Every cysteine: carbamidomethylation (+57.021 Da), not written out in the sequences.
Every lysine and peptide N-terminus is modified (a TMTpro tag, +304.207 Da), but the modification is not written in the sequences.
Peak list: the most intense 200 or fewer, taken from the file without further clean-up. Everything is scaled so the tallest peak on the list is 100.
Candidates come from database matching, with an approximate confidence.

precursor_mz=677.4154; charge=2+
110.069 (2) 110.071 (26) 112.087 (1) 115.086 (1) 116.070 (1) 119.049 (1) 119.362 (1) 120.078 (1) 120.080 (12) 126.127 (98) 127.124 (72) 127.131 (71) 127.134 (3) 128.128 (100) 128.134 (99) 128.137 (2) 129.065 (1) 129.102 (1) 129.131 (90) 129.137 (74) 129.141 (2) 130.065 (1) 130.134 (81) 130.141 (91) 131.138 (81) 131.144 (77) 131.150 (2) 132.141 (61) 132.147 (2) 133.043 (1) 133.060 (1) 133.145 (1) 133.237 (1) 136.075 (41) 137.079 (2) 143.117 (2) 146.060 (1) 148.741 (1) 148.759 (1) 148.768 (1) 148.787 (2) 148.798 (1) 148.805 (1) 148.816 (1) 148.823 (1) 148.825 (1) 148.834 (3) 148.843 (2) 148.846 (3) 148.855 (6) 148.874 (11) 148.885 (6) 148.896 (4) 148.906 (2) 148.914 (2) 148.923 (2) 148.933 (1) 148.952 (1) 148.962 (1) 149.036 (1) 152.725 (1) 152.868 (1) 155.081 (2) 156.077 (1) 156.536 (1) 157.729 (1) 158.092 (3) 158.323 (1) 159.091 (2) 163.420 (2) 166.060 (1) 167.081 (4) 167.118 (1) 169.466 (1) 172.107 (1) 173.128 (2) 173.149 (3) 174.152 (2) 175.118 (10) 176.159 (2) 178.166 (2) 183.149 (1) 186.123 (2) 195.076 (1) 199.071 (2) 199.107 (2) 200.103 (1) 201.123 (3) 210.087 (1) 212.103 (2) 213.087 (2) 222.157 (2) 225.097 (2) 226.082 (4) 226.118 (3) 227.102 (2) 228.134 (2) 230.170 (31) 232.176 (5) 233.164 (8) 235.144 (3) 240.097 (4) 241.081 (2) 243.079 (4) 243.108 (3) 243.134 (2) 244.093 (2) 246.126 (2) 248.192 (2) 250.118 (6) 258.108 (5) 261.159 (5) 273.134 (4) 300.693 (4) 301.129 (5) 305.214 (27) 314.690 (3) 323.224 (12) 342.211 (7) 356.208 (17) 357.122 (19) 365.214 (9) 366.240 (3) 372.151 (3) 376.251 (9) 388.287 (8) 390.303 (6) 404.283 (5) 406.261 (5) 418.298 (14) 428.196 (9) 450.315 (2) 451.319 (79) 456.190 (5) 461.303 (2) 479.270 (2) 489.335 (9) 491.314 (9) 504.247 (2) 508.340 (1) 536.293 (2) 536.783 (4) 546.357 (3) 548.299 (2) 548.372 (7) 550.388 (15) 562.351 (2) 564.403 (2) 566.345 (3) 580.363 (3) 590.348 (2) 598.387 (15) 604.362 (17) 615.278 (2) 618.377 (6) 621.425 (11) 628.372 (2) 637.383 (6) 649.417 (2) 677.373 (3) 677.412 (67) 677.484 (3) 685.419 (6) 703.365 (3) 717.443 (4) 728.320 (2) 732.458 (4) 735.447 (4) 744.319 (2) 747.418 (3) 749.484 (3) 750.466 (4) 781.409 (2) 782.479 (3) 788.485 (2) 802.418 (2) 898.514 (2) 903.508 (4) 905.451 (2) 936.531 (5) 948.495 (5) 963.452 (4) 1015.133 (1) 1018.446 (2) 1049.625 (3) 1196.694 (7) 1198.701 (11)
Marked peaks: 128.128 (reporter) | 128.134 (reporter) | 126.127 (reporter) | 130.141 (reporter) | 129.131 (reporter) | 130.134 (reporter) | 131.138 (reporter) | 451.319 (y1) | 131.144 (reporter) | 129.137 (reporter) | 127.124 (reporter) | 127.131 (reporter) | 677.412 (p²⁺) | 132.141 (reporter) | 305.214 (intact tag) | 604.362 (b3) | 418.298 (b1) | 489.335 (b2) | 390.303 (a1) | 637.383 (y3) | 936.531 (y6) | 903.508 (b6) | 750.466 (y4) | 732.458 (y4-H2O) | 717.443 (b4) | 566.345 (y2) | 127.134 (reporter) | 132.147 (reporter) | 788.485 (b5) | 128.137 (reporter) | 131.150 (reporter) | 129.141 (reporter) | 133.145 (reporter)
Ranked matches:
  IADIADK (confidence 0.99)
Modified residues: only the fixed ones
Elemental formula: C48[13C]14H106N10[15N]4O18
Precursor error: +0.1 ppm
Bond coverage: 6 of 6
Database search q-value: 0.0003

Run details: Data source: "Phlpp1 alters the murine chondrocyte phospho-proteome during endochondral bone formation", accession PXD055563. Species: Mus musculus. Experimental condition: material: chondrocytes; extract: total protein (unenriched); fraction: 05. Digestion protease: trypsin. Data acquired on Orbitrap Fusion Lumos.